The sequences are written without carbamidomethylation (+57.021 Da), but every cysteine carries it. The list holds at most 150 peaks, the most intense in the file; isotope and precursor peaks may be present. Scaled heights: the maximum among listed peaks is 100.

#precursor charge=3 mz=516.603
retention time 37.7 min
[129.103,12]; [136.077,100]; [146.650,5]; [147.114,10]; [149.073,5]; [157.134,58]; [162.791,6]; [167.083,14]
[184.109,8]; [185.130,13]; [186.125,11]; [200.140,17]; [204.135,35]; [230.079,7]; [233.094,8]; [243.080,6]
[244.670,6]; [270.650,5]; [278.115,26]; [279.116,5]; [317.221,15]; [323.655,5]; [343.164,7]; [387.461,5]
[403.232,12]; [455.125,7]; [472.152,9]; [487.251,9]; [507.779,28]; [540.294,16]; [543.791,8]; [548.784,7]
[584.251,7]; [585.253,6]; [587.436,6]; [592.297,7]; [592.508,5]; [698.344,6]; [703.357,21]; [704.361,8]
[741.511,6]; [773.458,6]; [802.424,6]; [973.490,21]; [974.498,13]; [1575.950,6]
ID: ALYNLGNVYHAQGK, confident, 99%
Mods: none; Formula: C70H106N20O20; Calculated mass: 1546.7892 Da; Share of listed intensity explained: 65%; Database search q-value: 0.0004; Taxon: Trichoplusia ni; Order taken from the database: A1-L2, Y3-N4, G6-N7, A11-Q12
Fragment assignments:
129.103 y(1)-H2O
136.077 imm(Y)
147.114 y(1)
157.134 a(2)
185.130 b(2)
186.125 y(2)-H2O
204.135 y(2)
270.650 y(5)^2
278.115 int YN
279.116 int YN 13C
403.232 y(4)
487.251 y(9)^2
540.294 y(5)
543.791 y(10)^2
592.297 y(11)-NH3^2
703.357 y(6)
704.361 y(6) 13C
802.424 y(7)
973.490 y(9)
974.498 y(9) 13C

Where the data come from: The sample was obtained from Trichoplusia ni. The sample: strain: High Five cells; material: purified recombinant human UBR4/KCMF1/CALM1 complex with copurified insect proteins; extract: HisTrap affinity and size-exclusion purification. Proteolysis was carried out with trypsin. The instrument in this experiment was Orbitrap Exploris 480; ions were fragmented by HCD.